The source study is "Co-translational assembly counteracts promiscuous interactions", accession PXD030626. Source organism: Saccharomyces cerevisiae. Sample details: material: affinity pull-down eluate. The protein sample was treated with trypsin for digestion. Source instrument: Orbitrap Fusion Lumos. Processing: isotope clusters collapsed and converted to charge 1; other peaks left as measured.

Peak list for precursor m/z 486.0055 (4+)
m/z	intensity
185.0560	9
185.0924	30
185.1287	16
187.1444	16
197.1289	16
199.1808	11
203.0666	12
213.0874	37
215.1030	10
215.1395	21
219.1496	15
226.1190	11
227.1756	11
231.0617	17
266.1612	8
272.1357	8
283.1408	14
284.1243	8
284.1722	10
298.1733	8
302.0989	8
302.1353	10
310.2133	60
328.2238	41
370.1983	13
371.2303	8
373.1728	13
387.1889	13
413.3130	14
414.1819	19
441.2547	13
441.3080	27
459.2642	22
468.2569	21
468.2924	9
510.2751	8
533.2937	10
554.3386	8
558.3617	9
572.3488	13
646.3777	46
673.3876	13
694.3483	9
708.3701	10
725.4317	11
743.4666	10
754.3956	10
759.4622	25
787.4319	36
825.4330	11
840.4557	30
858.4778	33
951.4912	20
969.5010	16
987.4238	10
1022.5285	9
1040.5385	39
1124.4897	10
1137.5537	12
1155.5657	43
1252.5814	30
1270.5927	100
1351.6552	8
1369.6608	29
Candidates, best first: {"ITLLMVDDAEDEKLAHK": "firm, 99%"}
Modifications: none | Chemical formula: C84H141N21O29S | Monoisotopic mass: 1939.9925 Da | Precursor error: +0.2 ppm | Intensity explained: 60% | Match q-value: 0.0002 | Taxon: Saccharomyces cerevisiae | Order not shown by the fragments: I1-T2, E12-K13, L14-A15, H16-K17
Matched peaks:
int(LA)	185.1287
a_2	187.1444
b_2-18	197.1289
int(LL-28)	199.1808
int(DD-28)	203.0666
int(VD)	215.1030
b_2	215.1395
int(LL)	227.1756
int(DD)	231.0617
y_2-18	266.1612
y_2	284.1722
int(DDA)	302.0989
b_3-18	310.2133
b_3	328.2238
int(EKL)	371.2303
int(DEK)	373.1728
a_4	413.3130
b_4	441.3080
int(TLLM)	459.2642
y_4	468.2924
b_5-18	554.3386
b_5	572.3488
y_6	725.4317
y_7	840.4557
y_8-18	951.4912
y_8	969.5010
y_9-18	1022.5285
y_9	1040.5385
y_10-18	1137.5537
y_10	1155.5657
y_11-18	1252.5814
y_11	1270.5927
y_12-18	1351.6552
y_12	1369.6608